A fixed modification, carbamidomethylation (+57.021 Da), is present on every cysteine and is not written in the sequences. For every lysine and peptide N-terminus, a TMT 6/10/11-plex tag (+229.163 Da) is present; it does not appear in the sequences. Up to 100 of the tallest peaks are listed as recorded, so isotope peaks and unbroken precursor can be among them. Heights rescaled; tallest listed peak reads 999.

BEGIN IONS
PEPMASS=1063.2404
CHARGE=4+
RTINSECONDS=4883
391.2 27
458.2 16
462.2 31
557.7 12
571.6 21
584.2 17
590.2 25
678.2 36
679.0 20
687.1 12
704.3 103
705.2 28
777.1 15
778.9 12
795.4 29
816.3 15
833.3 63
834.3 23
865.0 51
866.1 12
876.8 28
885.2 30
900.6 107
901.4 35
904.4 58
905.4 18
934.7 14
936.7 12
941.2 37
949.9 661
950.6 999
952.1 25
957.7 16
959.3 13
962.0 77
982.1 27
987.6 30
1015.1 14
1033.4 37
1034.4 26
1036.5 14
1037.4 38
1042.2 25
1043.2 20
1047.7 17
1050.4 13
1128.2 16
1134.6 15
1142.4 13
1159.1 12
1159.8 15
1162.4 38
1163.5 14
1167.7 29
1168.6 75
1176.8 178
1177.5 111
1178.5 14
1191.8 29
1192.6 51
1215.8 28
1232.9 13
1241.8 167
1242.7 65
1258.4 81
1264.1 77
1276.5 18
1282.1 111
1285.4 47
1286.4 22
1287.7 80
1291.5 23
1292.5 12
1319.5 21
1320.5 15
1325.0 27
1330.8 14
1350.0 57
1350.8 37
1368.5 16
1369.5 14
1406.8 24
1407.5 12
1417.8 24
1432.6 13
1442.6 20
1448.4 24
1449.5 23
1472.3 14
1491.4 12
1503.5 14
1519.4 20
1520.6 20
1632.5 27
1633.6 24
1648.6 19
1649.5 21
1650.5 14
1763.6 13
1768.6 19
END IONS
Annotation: 391.2 is y(3) +ESR; 462.2 is y(4) +A; 590.2 is y(5) +Q; 704.3 is y(6) +N; 833.3 is y(7) +E; 904.4 is y(8) +A; 1033.4 is y(9) +E; 1162.4 is y(10) +E; 1291.5 is y(11) +E; 1176.8 is y(21)++; 1319.5 is y(24)++ +DAV; 865.0 is b(13)++; 900.6 is b(14)++ +A; 949.9 is b(15)++ +V; 1042.2 is b(17)++ +PS; 1241.8 is b(21)++; 1406.8 is b(24)++ +SEN; 705.2 is y(6) M+1; 834.3 is y(7) M+1; 905.4 is y(8) M+1; 1034.4 is y(9) M+1; 1163.5 is y(10) M+1; 1292.5 is y(11) M+1
Shortlist:
- AKQEPEVN(+0.98)GGSGDAVPSGNEVSENM(+15.99)EEEAENQAESR [95%]
Modifications: deamidation on N8 and oxidation on M25
Molecular formula: C165[13C]8H275N47[15N]2O73S
Error: +1.9 ppm
Backbone bonds with an ion: 16 of 35
Protein: Nuclear autoantigenic sperm protein (NASP, P49321)
Location: 735-770
Species: Homo sapiens

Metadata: The sample was prepared from Homo sapiens. Sample conditions: run type: fraction series; strain: Jurkat; material: cells; health: T-cell acute lymphoblastic leukemia cell line; time: 4 hours; tmt channels: vehicle (DMSO) x3, ALV1 1 µM, ALV2 1 µM; fraction: 1. Enzyme used for proteolysis: trypsin. The fragmentation method was CID, and the measurements were made on Orbitrap Fusion Lumos. Low-resolution MS/MS; allow 0.5 m/z on fragment masses.